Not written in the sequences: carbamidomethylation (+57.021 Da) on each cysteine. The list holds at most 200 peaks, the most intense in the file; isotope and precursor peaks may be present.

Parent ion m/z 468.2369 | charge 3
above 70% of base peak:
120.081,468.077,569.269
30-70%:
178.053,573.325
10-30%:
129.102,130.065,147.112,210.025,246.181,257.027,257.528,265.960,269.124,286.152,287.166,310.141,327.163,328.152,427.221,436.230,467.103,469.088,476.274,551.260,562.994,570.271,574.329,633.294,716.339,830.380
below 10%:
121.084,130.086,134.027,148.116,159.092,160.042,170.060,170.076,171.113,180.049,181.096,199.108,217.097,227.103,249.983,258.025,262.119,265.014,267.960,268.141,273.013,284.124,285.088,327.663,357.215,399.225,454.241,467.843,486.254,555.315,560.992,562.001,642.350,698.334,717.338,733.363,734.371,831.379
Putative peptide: ERPADFNPTEVK (99%)
Explained intensity: 56%
Residues whose order the peaks leave open: E1-R2, P3-A4, T9-E10
Identified fragments: 120.08 (imm F), 121.08 (imm F M+1), 129.10 (y1-18), 130.09 (y1-17), 147.11 (y1), 148.12 (y1 M+1), 171.11 (internal PT-28), 181.10 (internal PT-18), 199.11 (internal PT), 246.18 (y2), 262.12 (internal FN), 268.14 (b2-18), 269.12 (b2-17), 284.12 (internal PAD), 286.15 (b2), 287.17 (y5^2), 310.14 (internal PTE-18), 328.15 (internal PTE), 357.22 (y3-18), 427.22 (internal PTEV), 436.23 (b4-18), 454.24 (b4), 476.27 (y4), 551.26 (b5-18), 555.32 (y5-18), 569.27 (b5), 570.27 (b5 M+1), 573.33 (y5), 574.33 (y5 M+1), 716.34 (b6), 717.34 (b6 M+1), 830.38 (b7), 831.38 (b7 M+1)

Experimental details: Sample conditions: organism: Medusavirus; material: purified virus particles; extract: whole virion proteins, tryptic digest; genome: AP018495. The digest was prepared with trypsin. Analysis was carried out on Q Exactive Plus.